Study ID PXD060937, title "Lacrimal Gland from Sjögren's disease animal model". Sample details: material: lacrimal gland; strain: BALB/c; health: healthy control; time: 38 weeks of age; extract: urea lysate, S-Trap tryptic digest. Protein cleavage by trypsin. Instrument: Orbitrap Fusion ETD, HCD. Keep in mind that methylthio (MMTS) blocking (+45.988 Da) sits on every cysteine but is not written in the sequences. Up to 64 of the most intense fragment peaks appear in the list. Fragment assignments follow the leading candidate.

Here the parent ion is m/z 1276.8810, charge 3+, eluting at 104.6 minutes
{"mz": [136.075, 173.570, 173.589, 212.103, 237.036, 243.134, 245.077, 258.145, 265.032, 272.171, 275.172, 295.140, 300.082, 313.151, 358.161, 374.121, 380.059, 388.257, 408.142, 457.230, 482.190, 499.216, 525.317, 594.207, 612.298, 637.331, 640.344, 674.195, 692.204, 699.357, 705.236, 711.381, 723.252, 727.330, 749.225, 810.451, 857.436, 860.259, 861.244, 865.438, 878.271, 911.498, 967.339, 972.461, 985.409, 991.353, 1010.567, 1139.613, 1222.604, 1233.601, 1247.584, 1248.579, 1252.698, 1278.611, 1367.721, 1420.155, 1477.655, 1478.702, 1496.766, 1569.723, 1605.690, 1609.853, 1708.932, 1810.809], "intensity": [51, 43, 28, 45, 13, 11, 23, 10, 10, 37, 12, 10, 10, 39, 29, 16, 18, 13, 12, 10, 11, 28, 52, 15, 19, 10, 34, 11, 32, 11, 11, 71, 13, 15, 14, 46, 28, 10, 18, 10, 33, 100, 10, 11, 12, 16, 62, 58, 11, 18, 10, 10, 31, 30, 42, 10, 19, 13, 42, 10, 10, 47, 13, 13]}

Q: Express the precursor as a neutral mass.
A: Multiplying (m/z − 1.00728) by 3 gives a neutral mass of 3827.621 Da.

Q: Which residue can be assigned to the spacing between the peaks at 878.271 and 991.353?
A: The separation is 113.082, consistent with leucine or isoleucine (L/I) at residue mass 113.084.

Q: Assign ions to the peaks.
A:
y2 +QK: 275.172
y3 +I: 388.257
y4 +H: 525.317
y5 +D: 640.344
y6 +A: 711.381
y7 +V: 810.451
y8 +T: 911.498
y9 +V: 1010.567
y10 +E: 1139.613
y11 +L: 1252.698
y12 +D: 1367.721
y13 +E: 1496.766
y14 +L: 1609.853
y15 +V: 1708.932
b2 +DC: 265.032
b3 +D: 380.059
b6 +PNT: 692.204
b7 +G: 749.225
b8 +E: 878.271
b9 +I: 991.353
y2-NH3: 258.145
b6-H2O: 674.195
b8-H2O: 860.259
b8-NH3: 861.244
a2: 237.036
internal PN: 212.103
internal EI: 243.134
internal DE: 245.077
internal PNT-H2O: 295.140
internal PNT: 313.151
internal EID: 358.161
internal DEE: 374.121
internal YED: 408.142
internal VLED: 457.230
internal PNTGE: 499.216
internal PNTGEI: 612.298
Y immonium: 136.075

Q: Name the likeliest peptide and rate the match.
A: DCDPNTGEIDEEGYEDEYVLEDLEVTVADHIQK (almost certain, 99%)

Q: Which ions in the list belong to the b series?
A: b2, b3, b6, b7, b8 and b9.

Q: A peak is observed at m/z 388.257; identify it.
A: What appears at m/z 388.257 is y3, namely the last 3 residues (IQK), charge 1+.

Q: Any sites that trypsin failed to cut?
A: Zero missed sites.